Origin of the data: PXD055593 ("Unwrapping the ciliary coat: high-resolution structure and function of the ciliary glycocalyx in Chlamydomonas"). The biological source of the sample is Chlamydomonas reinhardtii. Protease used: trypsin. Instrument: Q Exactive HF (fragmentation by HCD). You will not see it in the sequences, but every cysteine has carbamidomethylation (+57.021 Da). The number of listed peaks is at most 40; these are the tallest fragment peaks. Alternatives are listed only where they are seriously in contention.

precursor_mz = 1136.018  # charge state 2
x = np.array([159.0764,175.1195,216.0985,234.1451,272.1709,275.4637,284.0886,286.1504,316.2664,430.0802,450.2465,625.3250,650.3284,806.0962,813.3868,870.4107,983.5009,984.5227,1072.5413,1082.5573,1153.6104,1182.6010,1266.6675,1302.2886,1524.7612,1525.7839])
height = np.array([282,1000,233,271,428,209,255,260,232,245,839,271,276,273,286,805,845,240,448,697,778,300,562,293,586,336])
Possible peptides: {"ADDDDNTGSNLAVIGYAEFQR": "secure"}
Backbone bonds with an ion: 10 of 20; Organism: Chlamydomonas reinhardtii; Precursor neutral mass: 2270.021 Da; Order not shown by the fragments: A1-T7, G8-N10, A17-E18, F19-Q20
Ions assigned: 159.08: a2, 175.12: y1, 216.10: internal-NT, 284.09: b3-H2O, 286.15: y2-NH3, 450.25: y3, 625.33: y11-NH3++, 650.33: y5, 813.39: y6, 870.41: y7, 983.50: y8, 1082.56: y9, 1153.61: y10, 1266.67: y11, 1524.76: y14